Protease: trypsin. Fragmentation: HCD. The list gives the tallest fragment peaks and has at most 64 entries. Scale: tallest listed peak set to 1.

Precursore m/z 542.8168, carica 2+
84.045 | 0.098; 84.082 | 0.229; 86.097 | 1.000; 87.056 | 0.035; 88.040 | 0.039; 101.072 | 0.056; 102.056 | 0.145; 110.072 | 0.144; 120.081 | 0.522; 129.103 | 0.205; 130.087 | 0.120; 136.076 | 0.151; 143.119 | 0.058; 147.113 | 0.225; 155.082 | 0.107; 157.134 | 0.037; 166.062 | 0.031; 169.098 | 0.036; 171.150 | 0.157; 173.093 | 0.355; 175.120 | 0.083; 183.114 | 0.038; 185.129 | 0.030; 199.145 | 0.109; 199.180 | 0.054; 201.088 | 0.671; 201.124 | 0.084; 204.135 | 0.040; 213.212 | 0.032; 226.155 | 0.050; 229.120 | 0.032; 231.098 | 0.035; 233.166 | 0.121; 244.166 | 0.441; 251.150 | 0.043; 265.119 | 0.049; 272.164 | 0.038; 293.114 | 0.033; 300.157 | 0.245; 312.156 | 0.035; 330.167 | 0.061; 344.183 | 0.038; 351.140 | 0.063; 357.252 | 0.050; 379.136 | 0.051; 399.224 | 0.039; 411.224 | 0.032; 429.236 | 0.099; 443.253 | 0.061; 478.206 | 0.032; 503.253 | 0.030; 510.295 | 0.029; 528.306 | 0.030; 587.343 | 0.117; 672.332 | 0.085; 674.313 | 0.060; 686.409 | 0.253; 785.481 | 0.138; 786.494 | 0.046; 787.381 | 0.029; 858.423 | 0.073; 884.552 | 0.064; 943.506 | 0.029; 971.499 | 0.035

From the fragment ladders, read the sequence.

Since the precursor at m/z 542.8168 has charge 2+, its neutral mass is 1083.619 Da.

The y ladder begins at 19.018 (water plus a proton) and is read from the C-terminus:
y1 147.113: +128.095 = K
y2 244.166: +97.053 = P
y3 357.252: +113.086 = L/I
y5 587.343: +230.091 = perhaps E + T, or M + V (order unknown)
y6 686.409: +99.066 = V
y7 785.481: +99.072 = V
y8 884.552: +99.071 = V
Gap from the last y ion to MH+: 200.07 = perhaps A + E (order unknown)

b-ion series, N-terminus onward, starting at 1.007 (a proton):
b2 201.088: +200.081 = perhaps A + E (order unknown)
b3 300.157: +99.069 = V
b4 399.224: +99.067 = V

Sequence with mass gaps: [200.081 Da]VVV[230.091 Da]LPK. L = Leu or Ile.

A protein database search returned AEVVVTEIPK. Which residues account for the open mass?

200.081: AE, 200.080 by calculation
230.091: TE, 230.090 by calculation
Total: 1083.618 Da calculated, 1083.619 Da from the precursor.

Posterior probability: 0.99
What each peak is:
| m/z | ion |
|---|---|
| 147.113 | y1 |
| 244.166 | y2 |
| 357.252 | y3 |
| 587.343 | y5 |
| 686.409 | y6 |
| 785.481 | y7 |
| 884.552 | y8 |
| 201.088 | b2 |
| 300.157 | b3 |
| 399.224 | b4 |
| 129.103 | y1-18 |
| 130.087 | y1-17 |
| 226.155 | y2-18 |
| 173.093 | a2 |
| 272.164 | a3 |
| 171.150 | int VV-28 |
| 183.114 | int VT-18 |
| 199.145 | int VV |
| 201.124 | int VT |
| 229.120 | int EV |
| 231.098 | int TE |
| 312.156 | int VTE-18 |
| 330.167 | int VTE |
| 344.183 | int TEI |
| 429.236 | int VVTE |
| 443.253 | int VTEI |
| 84.045 | immonium E-18 |
| 84.082 | immonium K-17 |
| 86.097 | immonium L/I |
| 102.056 | immonium E |